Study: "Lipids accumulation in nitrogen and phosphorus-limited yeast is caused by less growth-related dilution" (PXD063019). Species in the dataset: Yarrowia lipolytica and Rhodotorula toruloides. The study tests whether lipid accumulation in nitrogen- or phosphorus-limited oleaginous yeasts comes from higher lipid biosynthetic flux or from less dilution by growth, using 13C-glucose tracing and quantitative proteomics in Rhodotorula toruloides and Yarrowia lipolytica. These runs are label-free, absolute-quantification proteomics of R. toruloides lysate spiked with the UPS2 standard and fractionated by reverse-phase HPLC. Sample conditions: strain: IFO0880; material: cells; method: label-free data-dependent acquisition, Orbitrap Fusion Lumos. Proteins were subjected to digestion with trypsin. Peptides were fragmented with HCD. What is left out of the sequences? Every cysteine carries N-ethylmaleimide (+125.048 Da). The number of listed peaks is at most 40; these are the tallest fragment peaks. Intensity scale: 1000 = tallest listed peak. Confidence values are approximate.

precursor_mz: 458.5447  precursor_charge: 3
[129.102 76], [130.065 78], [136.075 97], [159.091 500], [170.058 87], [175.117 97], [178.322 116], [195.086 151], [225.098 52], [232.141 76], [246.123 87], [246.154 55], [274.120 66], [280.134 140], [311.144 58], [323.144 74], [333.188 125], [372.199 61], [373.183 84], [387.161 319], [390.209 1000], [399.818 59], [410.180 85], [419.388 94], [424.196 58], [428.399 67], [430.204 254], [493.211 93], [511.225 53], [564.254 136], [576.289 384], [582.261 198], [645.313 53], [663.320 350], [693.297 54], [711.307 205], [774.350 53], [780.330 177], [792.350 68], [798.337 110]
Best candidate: GHQTSAESWGTGR, probability 99%
Theoretical neutral mass: 1372.6120 Da
Precursor error: +0.2 ppm
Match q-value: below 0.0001
Observed mass: 1372.612 Da
Peak assignments:
159.091 W immonium
175.117 y1
195.086 b2
232.141 y2
246.123 int. SW-CO
274.120 int. SW
280.134 y5-NH3²⁺
323.144 b3
333.188 y3
372.199 y4-H2O
373.183 y4-NH3
390.209 y4
424.196 b4
493.211 b5-H2O
511.225 b5
564.254 b6-H2O
576.289 y5
582.261 b6
645.313 y6-H2O
663.320 y6
693.297 b7-H2O
711.307 b7
774.350 y7-H2O
780.330 b8-H2O
792.350 y7
798.337 b8